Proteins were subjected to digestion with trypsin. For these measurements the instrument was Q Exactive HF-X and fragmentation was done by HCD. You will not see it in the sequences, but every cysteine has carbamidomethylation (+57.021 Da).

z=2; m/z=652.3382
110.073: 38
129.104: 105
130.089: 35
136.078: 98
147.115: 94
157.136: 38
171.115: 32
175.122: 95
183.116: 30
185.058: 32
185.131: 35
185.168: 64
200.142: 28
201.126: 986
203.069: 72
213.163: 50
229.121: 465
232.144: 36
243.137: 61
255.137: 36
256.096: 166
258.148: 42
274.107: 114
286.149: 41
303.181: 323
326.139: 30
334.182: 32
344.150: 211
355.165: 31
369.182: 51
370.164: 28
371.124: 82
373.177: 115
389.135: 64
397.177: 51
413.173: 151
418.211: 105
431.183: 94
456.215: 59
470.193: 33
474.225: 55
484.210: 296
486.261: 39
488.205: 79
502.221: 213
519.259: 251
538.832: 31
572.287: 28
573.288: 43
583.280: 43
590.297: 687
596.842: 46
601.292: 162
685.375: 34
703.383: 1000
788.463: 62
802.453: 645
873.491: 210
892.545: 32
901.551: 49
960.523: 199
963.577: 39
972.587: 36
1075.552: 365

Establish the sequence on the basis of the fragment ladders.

The precursor at m/z 652.3382, charge 2+, has a neutral mass of 1302.662 Da.

y fragments, read from the C-terminus, starting with one water and one proton (19.018):
y1 175.122: +156.104 = R
y2 232.144: +57.022 = G
y3 303.181: +71.037 = A
y4 418.211: +115.030 = D
y5 519.259: +101.048 = T
y6 590.297: +71.038 = A
y7 703.383: +113.086 = L/I
y8 802.453: +99.070 = V
y9 873.491: +71.038 = A
y10 960.523: +87.032 = S
y11 1075.552: +115.029 = D
End of the y ladder to MH+: 228.12 = tentatively D + L/I, or E + V, order unknown

The b series goes from the N-terminus, and its starting value is a proton (1.007):
b2 229.121: +228.114 = tentatively D + L/I, or E + V, order unknown
b3 344.150: +115.029 = D
b4 431.183: +87.033 = S
b5 502.221: +71.038 = A
b6 601.292: +99.071 = V

Together the steps give {228.114}DSAVLATDAGR, with each open stretch written as its mass. Each L may be isoleucine.

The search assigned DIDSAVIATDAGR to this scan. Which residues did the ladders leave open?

228.114 Da is DI, whose residues add up to 228.111.
The whole peptide comes to 1302.642 Da, against 1302.662 measured.

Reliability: confident, 99%
Annotated peaks:
internal IA-CO	157.136
internal AV	171.115
y1	175.122
internal DS-H2O	185.058
internal IA	185.131
internal VI-CO	185.168
a2	201.126
internal DS	203.069
internal VI	213.163
b2	229.121
y2	232.144
internal DSA-H2O	256.096
internal SAV	258.148
internal DSA	274.107
y3	303.181
b3-H2O	326.139
b3	344.150
internal DSAV	373.177
b4-H2O	413.173
y4	418.211
b4	431.183
a5	474.225
b5-H2O	484.210
b5	502.221
y5	519.259
y6-H2O	572.287
b6-H2O	583.280
y6	590.297
b6	601.292
y7-H2O	685.375
y7	703.383
y8	802.453
y9	873.491
y10	960.523
y11	1075.552